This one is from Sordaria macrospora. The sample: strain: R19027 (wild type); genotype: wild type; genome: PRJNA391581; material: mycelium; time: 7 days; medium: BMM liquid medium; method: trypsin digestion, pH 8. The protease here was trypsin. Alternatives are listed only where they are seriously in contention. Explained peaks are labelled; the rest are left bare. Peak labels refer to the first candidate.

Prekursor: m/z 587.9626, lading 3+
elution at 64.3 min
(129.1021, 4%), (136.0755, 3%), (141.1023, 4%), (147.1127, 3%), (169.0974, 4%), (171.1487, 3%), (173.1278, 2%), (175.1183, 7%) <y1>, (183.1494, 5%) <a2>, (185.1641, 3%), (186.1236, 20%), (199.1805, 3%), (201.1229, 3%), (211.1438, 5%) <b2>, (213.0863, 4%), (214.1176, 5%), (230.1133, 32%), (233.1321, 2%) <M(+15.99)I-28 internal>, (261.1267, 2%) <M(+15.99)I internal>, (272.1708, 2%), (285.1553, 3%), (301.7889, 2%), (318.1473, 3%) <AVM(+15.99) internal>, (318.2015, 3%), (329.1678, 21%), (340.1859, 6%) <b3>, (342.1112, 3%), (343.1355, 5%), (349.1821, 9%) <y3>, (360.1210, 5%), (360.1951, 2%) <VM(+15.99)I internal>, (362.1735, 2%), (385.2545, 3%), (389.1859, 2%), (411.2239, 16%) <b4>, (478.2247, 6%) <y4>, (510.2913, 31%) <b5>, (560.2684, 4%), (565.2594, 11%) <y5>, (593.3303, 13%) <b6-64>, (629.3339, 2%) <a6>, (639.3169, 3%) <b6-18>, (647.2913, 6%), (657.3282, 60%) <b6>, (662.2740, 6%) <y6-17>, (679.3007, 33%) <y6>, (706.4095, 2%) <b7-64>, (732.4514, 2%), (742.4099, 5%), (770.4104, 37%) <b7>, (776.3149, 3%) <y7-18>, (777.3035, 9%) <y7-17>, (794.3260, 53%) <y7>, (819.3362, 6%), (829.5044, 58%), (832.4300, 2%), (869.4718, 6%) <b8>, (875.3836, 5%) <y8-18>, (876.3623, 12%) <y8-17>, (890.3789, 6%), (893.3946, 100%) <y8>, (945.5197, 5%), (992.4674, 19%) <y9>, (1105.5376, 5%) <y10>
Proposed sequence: PLEAVM(+15.99)IVVDNSESSR (99%)
Modifications: oxidation on M6
Formula: C73H124N20O28S
Theoretical neutral mass: 1760.8615 Da
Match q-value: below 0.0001
Observed mass: 1760.866 Da